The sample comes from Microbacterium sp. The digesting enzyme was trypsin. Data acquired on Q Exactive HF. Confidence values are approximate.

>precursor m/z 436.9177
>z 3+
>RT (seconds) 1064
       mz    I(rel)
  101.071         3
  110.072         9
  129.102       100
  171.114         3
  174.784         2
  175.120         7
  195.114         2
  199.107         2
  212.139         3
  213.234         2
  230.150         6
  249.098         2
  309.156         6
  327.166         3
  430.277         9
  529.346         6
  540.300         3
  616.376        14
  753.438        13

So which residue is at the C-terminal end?
The residue is arginine (R).

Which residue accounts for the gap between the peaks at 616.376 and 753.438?
The residue mass of histidine (H) is 137.059, which matches the gap of 137.062.

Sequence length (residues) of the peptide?
12 residues long.

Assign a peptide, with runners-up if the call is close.
TKPTQHSVAALR (0.98)

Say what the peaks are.
y6 (616.38) | y7 (753.44) | y4 (430.28) | imm. H (110.07) | y1 (175.12) | int. PTQ-H2O (309.16) | y5 (529.35) | b2 (230.15) | imm. Q (101.07) | y10 2+ (540.30) | int. PTQ (327.17) | b2-H2O (212.14)

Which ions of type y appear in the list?
y1, y4, y5, y6, y7 and y10.

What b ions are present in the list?
b2.

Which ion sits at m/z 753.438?
The identity of the m/z 753.438 peak is y7: the last 7 residues (HSVAALR), charge 1+.

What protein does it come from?
CTP synthase (NMQ05_06785, A0ACD4B9K5, Microbacterium maritypicum), residues 201 to 212; it is shared, with other genes numbering 1.